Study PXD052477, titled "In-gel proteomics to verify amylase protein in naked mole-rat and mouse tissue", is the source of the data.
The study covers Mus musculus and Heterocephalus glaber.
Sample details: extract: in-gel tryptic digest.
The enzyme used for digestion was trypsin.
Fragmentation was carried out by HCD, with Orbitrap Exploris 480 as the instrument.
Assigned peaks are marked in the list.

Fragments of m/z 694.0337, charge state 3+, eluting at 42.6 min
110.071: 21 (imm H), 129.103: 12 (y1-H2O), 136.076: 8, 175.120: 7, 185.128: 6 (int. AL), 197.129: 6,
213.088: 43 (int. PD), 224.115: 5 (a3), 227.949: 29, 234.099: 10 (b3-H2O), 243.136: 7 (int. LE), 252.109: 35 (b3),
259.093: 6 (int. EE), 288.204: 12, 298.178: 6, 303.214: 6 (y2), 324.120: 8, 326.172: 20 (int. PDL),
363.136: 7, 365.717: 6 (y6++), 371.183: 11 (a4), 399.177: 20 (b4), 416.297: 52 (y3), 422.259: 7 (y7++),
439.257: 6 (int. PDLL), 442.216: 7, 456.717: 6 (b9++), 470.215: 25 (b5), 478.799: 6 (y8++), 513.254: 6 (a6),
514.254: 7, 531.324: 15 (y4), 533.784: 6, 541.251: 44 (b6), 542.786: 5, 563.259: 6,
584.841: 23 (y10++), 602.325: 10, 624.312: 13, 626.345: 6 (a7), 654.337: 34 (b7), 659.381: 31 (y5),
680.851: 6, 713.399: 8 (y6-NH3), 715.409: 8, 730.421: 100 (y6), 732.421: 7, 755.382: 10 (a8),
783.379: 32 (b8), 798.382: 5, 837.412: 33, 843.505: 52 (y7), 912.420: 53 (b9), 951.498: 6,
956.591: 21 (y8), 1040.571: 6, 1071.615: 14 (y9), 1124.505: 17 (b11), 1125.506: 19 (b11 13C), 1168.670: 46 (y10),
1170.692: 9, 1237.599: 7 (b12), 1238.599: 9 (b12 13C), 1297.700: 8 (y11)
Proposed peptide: GGHFAALEEPDLLAQDIRK [0.99]
Mods: none
Calculated mass: 2079.0749 Da
Precursor mass error: +2.1 ppm
Bonds covered: 15 of 18
Precursor neutral mass: 2079.079 Da
Stretches of unproven order: G1-H3, R18-K19